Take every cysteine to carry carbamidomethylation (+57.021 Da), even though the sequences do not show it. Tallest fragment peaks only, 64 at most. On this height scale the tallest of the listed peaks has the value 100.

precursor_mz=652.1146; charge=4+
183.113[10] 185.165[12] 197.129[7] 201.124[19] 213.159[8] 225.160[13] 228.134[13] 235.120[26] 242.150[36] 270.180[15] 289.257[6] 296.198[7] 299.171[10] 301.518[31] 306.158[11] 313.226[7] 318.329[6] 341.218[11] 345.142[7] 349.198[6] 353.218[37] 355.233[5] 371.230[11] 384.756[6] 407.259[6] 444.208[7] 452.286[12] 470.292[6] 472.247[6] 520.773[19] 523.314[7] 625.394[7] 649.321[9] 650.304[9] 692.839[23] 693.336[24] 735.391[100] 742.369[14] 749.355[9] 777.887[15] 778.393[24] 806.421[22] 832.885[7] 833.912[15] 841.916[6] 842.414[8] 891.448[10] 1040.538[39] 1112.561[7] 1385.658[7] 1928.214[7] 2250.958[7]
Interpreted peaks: 735.39 y(7), 806.42 y(8), 472.25 y(9) 2+, 1040.54 y(10), 520.77 y(10) 2+, 649.32 y(13) 2+, 692.84 y(14) 2+, 742.37 y(15) 2+, 777.89 y(16) 2+, 841.92 y(17) 2+, 891.45 y(18) 2+, 270.18 b(3), 371.23 b(4), 470.29 b(5), 353.22 b(4)-H2O, 452.29 b(5)-H2O, 183.11 internal-VT-H2O, 185.17 internal-LV-CO, 201.12 internal-VT, 213.16 internal-LV, 228.13 internal-VQ, 235.12 internal-PH, 242.15 internal-LGA, 299.17 internal-VQA, 341.22 internal-LVQ, 345.14 internal-SGEA, 355.23 internal-LGAL, 693.34 y(14) 2+ M+1, 778.39 y(16) 2+ M+1, 842.41 y(17) 2+ M+1
First choice: GLVTVLGALVQAVSGEAPHAPGPAHTR, 0.99
PTMs: none
Molecular formula: C115H189N35O34
Error: +6.0 ppm
Backbone bonds with an ion: 13 of 26
Neutral mass: 2604.429 Da

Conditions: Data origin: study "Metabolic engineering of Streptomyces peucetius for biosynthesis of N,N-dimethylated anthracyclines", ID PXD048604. Organism: Streptomyces peucetius subsp. caesius. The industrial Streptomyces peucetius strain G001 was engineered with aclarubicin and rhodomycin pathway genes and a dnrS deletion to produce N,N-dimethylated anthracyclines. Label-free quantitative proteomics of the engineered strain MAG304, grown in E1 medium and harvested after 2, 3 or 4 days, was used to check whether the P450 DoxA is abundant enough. Protease for the digest: trypsin. Precursors were fragmented using HCD; instrument: Q Exactive HF.